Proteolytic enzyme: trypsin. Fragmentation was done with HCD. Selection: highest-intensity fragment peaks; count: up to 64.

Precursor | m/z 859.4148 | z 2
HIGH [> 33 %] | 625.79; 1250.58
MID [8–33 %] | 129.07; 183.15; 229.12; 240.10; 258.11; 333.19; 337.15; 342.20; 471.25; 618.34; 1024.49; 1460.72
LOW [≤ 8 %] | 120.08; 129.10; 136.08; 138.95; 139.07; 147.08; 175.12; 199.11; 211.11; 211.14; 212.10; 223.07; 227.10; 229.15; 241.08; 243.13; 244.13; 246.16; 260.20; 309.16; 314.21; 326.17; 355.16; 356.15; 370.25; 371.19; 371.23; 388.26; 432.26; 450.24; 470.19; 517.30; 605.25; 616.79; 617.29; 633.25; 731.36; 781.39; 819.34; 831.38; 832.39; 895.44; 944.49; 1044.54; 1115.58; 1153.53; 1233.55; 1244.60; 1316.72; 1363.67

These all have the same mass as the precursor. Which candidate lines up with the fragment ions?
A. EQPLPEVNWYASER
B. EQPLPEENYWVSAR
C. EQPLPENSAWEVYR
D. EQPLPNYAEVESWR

(B)

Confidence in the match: 99%
Peak labels: y1 at 175.12, y2 at 246.16, y3 at 333.19, y4 at 432.26, y5 at 618.34, y6 at 781.39, y7 at 895.44, y8 at 1024.49, y9 at 1153.53, y10 at 1250.58, y10++ at 625.79, y11 at 1363.67, y12 at 1460.72, b2 at 258.11, b3 at 355.16, y10-NH3 at 1233.55, y10-H2O++ at 616.79, y10-NH3++ at 617.29, b2-H2O at 240.10, b2-NH3 at 241.08, b3-H2O at 337.15, b4-H2O at 450.24, internal-PL-CO at 183.15, internal-PE-CO at 199.11, internal-PL at 211.14, internal-PE at 227.10, internal-PEE at 356.15, internal-PEEN at 470.19, internal-PEENY at 633.25, internal-PEENYW at 819.34, immonium Y at 136.08